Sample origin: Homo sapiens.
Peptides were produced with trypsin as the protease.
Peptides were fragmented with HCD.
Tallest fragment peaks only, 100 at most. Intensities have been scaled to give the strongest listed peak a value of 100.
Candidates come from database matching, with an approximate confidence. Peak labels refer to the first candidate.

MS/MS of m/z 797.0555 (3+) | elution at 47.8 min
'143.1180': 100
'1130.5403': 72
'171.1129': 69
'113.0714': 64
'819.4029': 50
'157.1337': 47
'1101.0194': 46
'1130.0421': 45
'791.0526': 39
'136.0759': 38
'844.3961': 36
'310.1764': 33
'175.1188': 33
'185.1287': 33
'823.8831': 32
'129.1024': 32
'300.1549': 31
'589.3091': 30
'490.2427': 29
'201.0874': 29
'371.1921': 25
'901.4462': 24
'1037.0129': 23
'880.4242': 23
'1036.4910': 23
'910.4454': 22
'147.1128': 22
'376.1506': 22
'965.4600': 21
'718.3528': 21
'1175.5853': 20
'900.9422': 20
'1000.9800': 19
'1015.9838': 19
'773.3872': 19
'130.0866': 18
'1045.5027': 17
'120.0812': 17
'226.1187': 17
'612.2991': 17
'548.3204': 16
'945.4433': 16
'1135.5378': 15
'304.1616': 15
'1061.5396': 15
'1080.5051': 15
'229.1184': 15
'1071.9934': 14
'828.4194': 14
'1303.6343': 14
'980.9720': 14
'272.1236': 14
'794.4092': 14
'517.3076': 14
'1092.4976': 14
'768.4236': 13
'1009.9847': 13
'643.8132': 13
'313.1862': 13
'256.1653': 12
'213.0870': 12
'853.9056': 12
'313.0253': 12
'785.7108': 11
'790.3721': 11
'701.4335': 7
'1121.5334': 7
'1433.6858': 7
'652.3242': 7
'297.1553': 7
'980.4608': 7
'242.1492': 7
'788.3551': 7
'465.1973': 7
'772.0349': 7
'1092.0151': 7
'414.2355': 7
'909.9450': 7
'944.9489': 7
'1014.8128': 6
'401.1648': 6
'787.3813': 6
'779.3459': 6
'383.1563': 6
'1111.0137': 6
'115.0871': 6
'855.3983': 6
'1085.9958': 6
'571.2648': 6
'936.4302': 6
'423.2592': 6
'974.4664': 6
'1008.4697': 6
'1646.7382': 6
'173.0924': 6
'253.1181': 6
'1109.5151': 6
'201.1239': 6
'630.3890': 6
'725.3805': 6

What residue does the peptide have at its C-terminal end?
R, arginine.

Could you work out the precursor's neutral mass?
From (m/z − 1.00728) × 3 we get 2388.145 Da.

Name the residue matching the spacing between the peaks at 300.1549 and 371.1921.
The interval measures 71.0372 and matches alanine (A), residue mass 71.0371.

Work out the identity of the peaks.
m/z 175.1188: y1
m/z 304.1616: y2
m/z 490.2427: y3
m/z 589.3091: y4
m/z 718.3528: y5
m/z 819.4029: y6
m/z 1061.5396: y8
m/z 1175.5853: y9
m/z 1303.6343: y10
m/z 652.3242: y10++
m/z 773.3872: y12++
m/z 909.9450: y14++
m/z 974.4664: y15++
m/z 1009.9847: y16++
m/z 1045.5027: y17++
m/z 171.1129: b2
m/z 300.1549: b3
m/z 371.1921: b4
m/z 643.8132: y10-NH3++
m/z 965.4600: y15-H2O++
m/z 1000.9800: y16-H2O++
m/z 1036.4910: y17-H2O++
m/z 1101.0194: y18-H2O++
m/z 143.1180: a2
m/z 791.0526: precursor-H2O+++
m/z 173.0924: int EA-CO
m/z 201.0874: int EA
m/z 201.1239: int VE-CO
m/z 229.1184: int VE
m/z 272.1236: int EAA
m/z 401.1648: int EAAE

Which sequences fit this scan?
AVEAAELC(+57.02)LEQNNKTEVWER - 99%

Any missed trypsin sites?
1, on the C-terminal side of K14.

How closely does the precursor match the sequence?
That is an error of +2.8 ppm, since the calculated m/z is 797.0533.